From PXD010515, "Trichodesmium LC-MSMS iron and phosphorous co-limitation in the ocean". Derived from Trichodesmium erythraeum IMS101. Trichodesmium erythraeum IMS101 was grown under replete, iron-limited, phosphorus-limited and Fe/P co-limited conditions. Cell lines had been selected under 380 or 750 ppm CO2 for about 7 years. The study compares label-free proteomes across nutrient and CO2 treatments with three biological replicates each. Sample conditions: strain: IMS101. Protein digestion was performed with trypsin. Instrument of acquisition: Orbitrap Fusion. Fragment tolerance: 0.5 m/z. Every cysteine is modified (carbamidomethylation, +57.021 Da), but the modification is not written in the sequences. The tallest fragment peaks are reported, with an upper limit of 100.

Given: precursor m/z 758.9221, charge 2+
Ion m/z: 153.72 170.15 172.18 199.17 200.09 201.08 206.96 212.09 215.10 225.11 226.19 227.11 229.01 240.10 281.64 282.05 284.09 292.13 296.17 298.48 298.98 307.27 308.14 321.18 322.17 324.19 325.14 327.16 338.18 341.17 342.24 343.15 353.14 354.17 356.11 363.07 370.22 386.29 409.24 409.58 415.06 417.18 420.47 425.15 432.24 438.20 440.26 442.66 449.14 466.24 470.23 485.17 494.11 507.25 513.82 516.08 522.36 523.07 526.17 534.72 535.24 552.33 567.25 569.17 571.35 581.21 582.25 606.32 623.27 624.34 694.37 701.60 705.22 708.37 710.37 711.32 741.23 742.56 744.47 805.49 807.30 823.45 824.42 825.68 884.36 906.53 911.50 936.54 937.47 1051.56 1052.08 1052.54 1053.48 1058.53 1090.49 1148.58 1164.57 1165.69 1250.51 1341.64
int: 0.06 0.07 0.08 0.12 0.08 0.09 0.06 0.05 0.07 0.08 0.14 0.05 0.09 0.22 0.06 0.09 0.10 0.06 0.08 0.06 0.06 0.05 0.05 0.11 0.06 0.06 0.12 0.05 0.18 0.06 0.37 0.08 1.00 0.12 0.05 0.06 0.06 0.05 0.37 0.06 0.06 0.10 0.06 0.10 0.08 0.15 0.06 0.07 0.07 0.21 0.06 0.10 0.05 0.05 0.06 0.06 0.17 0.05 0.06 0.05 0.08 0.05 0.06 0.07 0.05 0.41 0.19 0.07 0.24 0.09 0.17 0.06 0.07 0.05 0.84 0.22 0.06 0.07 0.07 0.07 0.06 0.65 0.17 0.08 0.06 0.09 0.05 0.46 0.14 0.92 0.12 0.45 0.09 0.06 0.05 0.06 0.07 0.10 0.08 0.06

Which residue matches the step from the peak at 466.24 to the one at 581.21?
The step is 114.97; aspartate (D) has residue mass 115.03 and matches it.

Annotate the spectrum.
y2 +YR (338.18) | y3 +A (409.24) | y4 +L (522.36) | y5 +T (623.27) | y6 +S (710.37) | y7 +L (823.45) | y8 +L (936.54) | y9 +D (1051.56) | y10 +L (1164.57) | b2 +[Gln->pyro-Glu]-QQ (240.10) | b3 +L (353.14) | b4 +L (466.24) | b5 +D (581.21) | b6 +L (694.37) | b7 +L (807.30) | y2-NH3 (321.18) | y5-NH3 (606.32) | y7-H2O (805.49) | b4-NH3 (449.14) | a2 (212.09) | a3 (325.14) | a4 (438.20) | b3 isotope (354.17) | b5 isotope (582.25) | y5 isotope (624.34) | y6 isotope (711.32) | y7 isotope (824.42) | y8 isotope (937.47)

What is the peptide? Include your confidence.
#1 [Gln->pyro-Glu]-QQLLDLLSTLAYR (99%)

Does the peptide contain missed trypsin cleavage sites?
Count: 0.

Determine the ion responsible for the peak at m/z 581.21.
The m/z 581.21 peak is b5, meaning the first 5 residues (QQLLD), charge 1+.

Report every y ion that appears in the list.
y2, y3, y4, y5, y6, y7, y8, y9 and y10.